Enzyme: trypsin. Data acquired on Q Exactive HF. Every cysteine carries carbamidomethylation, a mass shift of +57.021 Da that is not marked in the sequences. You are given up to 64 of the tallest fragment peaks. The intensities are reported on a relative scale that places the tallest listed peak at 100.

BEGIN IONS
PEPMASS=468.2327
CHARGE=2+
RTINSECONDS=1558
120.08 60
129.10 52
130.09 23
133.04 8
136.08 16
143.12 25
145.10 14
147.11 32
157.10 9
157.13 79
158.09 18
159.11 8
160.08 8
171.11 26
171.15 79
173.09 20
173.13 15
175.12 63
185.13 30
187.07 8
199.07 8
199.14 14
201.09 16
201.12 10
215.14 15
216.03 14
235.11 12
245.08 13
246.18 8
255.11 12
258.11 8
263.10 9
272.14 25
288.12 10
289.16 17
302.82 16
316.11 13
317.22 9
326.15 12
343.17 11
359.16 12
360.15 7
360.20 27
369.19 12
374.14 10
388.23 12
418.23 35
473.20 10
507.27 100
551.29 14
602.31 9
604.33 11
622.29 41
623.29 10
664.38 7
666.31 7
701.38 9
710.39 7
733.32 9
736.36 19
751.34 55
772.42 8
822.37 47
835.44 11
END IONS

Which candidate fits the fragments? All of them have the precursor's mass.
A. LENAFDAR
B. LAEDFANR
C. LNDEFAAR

The answer is LAEDFANR, option B. Matched b and y ions per candidate: 2 for A, 8 for B and 2 for C.

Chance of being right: 99%
Peak identities: 175.12 -> y1, 289.16 -> y2, 360.20 -> y3, 507.27 -> y4, 622.29 -> y5, 751.34 -> y6, 822.37 -> y7, 185.13 -> b2, 158.09 -> y1-17, 272.14 -> y2-17, 343.17 -> y3-17, 733.32 -> y6-18, 157.13 -> a2, 173.09 -> internal AE-28, 201.09 -> internal AE, 235.11 -> internal DF-28, 245.08 -> internal ED, 263.10 -> internal DF, 316.11 -> internal AED, 120.08 -> Imm-F